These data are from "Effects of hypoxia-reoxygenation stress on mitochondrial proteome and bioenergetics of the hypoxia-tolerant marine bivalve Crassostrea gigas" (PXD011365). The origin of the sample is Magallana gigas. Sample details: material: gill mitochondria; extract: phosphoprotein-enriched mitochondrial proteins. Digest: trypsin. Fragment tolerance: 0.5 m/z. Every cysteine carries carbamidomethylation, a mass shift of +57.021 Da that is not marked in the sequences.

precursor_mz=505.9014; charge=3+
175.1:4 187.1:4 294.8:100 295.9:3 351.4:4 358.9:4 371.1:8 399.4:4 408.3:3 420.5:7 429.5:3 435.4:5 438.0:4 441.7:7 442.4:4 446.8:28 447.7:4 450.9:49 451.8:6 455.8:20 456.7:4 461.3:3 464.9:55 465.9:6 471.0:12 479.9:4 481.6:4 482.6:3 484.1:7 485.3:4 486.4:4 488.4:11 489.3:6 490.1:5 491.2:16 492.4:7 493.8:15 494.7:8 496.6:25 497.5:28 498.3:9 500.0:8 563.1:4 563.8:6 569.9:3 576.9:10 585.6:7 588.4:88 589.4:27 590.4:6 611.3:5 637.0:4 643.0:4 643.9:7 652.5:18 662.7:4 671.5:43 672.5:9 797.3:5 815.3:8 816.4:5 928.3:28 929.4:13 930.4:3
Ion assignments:
mz,ion
294.8,y6++
588.4,y6
464.9,b9++
671.5,y13++
928.3,b9
589.4,y6 isotope
455.8,b9-H2O++
491.2,y5
929.4,b9 isotope
815.3,b8
175.1,b2
643.0,y12++
Potential peptides:
1. SSGSHEDDLPGSSIK	99%
Mods: none
Formula: C61H98N18O27
Calculated mass: 1514.6849 Da
Precursor mass error: -1.7 ppm
Cleavages seen: 5 of 14
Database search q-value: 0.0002
Order not shown by the fragments: S4-D8, G11-K15